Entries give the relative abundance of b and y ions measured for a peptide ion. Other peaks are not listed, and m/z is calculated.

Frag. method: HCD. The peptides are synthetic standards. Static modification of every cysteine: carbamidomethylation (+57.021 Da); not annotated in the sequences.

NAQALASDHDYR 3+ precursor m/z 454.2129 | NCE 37
175.119: 21 [y1]
186.087: 15 [b2]
295.638: 15 [y4++]
314.146: 5 [b3]
338.182: 100 [y2]
353.151: 6 [y5++]
396.667: 15 [y6++]
432.186: 23 [y7++]
453.209: 12 [y3]
488.728: 7 [y8++]
524.246: 2 [y9++]
590.268: 38 [y4]
705.295: 9 [y5]
792.327: 28 [y6]
863.364: 34 [y7]
976.448: 11 [y8]
1047.485: 3 [y9]

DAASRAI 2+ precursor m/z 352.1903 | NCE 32
132.102: 9 [y1]
187.071: 26 [b2]
203.139: 3 [y2]
258.108: 1 [b3]
359.240: 5 [y3]
446.272: 54 [y4]
501.242: 2 [b5]
517.309: 100 [y5]
588.346: 5 [y6]

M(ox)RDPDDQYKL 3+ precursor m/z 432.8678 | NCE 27
132.102: 39 [y1]
210.089: 14 [b3++]
260.197: 56 [y2]
316.129: 26 [b5++]
373.642: 19 [b6++]
419.171: 100 [b3]
423.260: 46 [y3]
516.224: 21 [b4]
551.319: 18 [y4]
631.250: 45 [b5]
666.346: 44 [y5]
746.277: 20 [b6]
874.336: 19 [b7]
1037.399: 8 [b8]

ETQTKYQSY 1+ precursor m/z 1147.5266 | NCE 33
359.156: 46 [b3]
397.172: 16 [y3]
460.204: 74 [b4]
588.299: 30 [b5]
688.330: 66 [y5]
751.362: 100 [b6]
789.378: 42 [y6]
879.421: 51 [b7]
966.453: 24 [b8]

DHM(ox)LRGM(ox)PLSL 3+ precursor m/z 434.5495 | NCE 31
110.071: 5 [immonium H]
132.102: 36 [y1]
219.134: 26 [y2]
253.093: 33 [b2]
335.160: 1 [b5++]
363.671: 17 [b6++]
400.129: 5 [b3]
437.189: 100 [b7++]
485.715: 6 [b8++]
542.257: 2 [b9++]
726.335: 3 [b6]
873.371: 17 [b7]

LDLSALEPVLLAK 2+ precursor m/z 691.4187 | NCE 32
147.113: 7 [y1]
218.150: 16 [y2]
229.118: 67 [b2]
320.723: 1 [y6++]
331.234: 19 [y3]
342.202: 19 [b3]
385.245: 4 [y7++]
429.234: 9 [b4]
441.787: 1 [y8++]
444.318: 23 [y4]
477.305: 1 [y9++]
500.271: 17 [b5]
543.386: 2 [y5]
577.363: 1 [y11++]
613.356: 4 [b6]
640.439: 100 [y6]
742.398: 2 [b7]
769.482: 51 [y7]
882.566: 64 [y8]
938.519: 1 [b9]
953.603: 50 [y9]
1040.635: 64 [y10]
1051.603: 2 [b10]
1153.719: 11 [y11]
1268.746: 6 [y12]

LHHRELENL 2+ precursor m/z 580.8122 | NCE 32
132.102: 2 [y1]
246.145: 5 [y2]
251.150: 61 [b2]
337.180: 6 [b5++]
388.209: 5 [b3]
393.722: 7 [b6++]
455.741: 6 [y7++]
458.243: 16 [b7++]
515.265: 19 [b8++]
524.270: 45 [y8++]
544.310: 1 [b4]
673.353: 4 [b5]
773.415: 14 [y6]
786.437: 5 [b6]
910.474: 100 [y7]
915.480: 13 [b7]
1029.522: 6 [b8]
1047.533: 4 [y8]

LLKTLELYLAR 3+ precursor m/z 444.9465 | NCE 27
175.119: 12 [y1]
180.124: 2 [y3++]
227.175: 7 [b2]
246.156: 32 [y2]
261.655: 13 [y4++]
318.197: 3 [y5++]
349.726: 5 [b6++]
355.270: 2 [b3]
359.240: 83 [y3]
406.268: 2 [b7++]
456.318: 5 [b4]
522.303: 100 [y4]
553.832: 28 [y9++]
569.402: 5 [b5]
610.374: 12 [y10++]
635.388: 34 [y5]
698.445: 41 [b6]
764.430: 8 [y6]
811.529: 19 [b7]
877.514: 6 [y7]
974.592: 4 [b8]
978.562: 15 [y8]

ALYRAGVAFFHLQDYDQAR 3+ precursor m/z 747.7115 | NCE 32
175.119: 16 [y1]
185.128: 2 [b2]
246.156: 2 [y2]
374.215: 49 [y3]
401.732: 3 [b8++]
475.266: 6 [b9++]
489.242: 8 [y4]
504.293: 2 [b4]
548.801: 5 [b10++]
573.270: 46 [y9++]
617.330: 60 [b11++]
646.805: 8 [y10++]
652.305: 47 [y5]
673.872: 21 [b12++]
720.339: 3 [y11++]
731.420: 12 [b7]
737.901: 12 [b13++]
755.857: 2 [y12++]
767.332: 47 [y6]
795.415: 18 [b14++]
802.457: 36 [b8]
833.902: 2 [y14++]
869.421: 7 [y15++]
895.390: 97 [y7]
934.460: 11 [b16++]
949.525: 54 [b9]
1008.474: 96 [y8]
1096.594: 100 [b10]
1145.533: 28 [y9]
1233.653: 7 [b11]
1292.602: 3 [y10]

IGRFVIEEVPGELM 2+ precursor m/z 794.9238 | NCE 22
150.058: 2 [y1]
263.142: 12 [y2]
327.214: 1 [b3]
392.185: 1 [y3]
408.242: 1 [b7++]
472.764: 2 [b8++]
522.298: 4 [b9++]
546.259: 100 [y5]
570.824: 2 [b10++]
573.351: 4 [b5]
599.335: 2 [b11++]
645.328: 7 [y6]
663.856: 29 [b12++]
686.435: 6 [b6]
720.398: 25 [b13++]
774.370: 1 [y7]
815.477: 3 [b7]
903.413: 2 [y8]
944.520: 8 [b8]
1016.497: 1 [y9]
1043.588: 96 [b9]
1197.663: 2 [b11]
1326.705: 12 [b12]
1439.789: 1 [b13]